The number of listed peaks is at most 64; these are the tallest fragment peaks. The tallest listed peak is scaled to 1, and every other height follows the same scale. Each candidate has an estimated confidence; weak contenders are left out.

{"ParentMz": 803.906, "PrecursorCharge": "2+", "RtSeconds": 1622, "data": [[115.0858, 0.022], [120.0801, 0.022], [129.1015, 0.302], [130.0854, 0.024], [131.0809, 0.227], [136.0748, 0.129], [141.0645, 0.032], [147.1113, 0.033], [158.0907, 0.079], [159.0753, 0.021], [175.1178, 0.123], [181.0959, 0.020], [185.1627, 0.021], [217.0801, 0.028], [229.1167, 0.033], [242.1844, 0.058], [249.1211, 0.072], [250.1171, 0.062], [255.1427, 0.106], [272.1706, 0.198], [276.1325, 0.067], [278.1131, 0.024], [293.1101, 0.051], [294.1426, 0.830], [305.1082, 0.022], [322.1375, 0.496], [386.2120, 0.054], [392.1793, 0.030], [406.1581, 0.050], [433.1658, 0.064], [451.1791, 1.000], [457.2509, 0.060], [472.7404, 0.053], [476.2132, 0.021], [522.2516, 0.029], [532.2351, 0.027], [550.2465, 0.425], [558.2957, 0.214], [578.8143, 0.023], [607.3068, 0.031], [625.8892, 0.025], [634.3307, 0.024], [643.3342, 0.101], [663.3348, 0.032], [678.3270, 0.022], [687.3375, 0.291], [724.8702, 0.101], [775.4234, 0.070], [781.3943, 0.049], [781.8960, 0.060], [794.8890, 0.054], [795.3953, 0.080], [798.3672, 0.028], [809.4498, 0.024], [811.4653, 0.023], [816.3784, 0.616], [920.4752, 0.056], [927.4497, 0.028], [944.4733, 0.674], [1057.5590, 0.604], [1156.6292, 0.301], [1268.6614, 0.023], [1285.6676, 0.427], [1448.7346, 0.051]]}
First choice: [+57.0215]-TYEVLKEETANPR
Estimated confidence: 80%
Assigned peaks: 131.0809: a1, 136.0748: imm. Y, 158.0907: y1-NH3, 159.0753: b1, 175.1178: y1, 229.1167: internal-EV, 242.1844: internal-LK, 255.1427: y2-NH3, 272.1706: y2, 293.1101: internal-YE, 294.1426: a2, 322.1375: b2, 386.2120: y3, 392.1793: internal-YEV, 433.1658: b3-H2O, 451.1791: b3, 457.2509: y4, 472.7404: y8^2, 522.2516: a4, 532.2351: b4-H2O, 550.2465: b4, 558.2957: y5, 578.8143: y10^2, 634.3307: y11-H2O^2, 643.3342: y11^2, 663.3348: b5, 687.3375: y6, 724.8702: y12^2, 794.8890: precursor-H2O^2, 795.3953: precursor-NH3^2, 798.3672: y7-H2O, 816.3784: y7, 927.4497: y8-NH3, 944.4733: y8, 1057.5590: y9, 1156.6292: y10, 1285.6676: y11, 1448.7346: y12

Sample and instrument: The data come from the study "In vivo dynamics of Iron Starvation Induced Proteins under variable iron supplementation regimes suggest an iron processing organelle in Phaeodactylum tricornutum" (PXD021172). In terms of species, the sample is from Phaeodactylum tricornutum. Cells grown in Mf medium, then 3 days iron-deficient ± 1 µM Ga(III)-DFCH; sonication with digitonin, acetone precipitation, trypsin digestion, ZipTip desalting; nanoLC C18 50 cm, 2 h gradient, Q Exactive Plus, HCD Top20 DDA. Experimental condition: material: cells. Proteolysis was carried out with trypsin. Data acquired on Q Exactive Plus.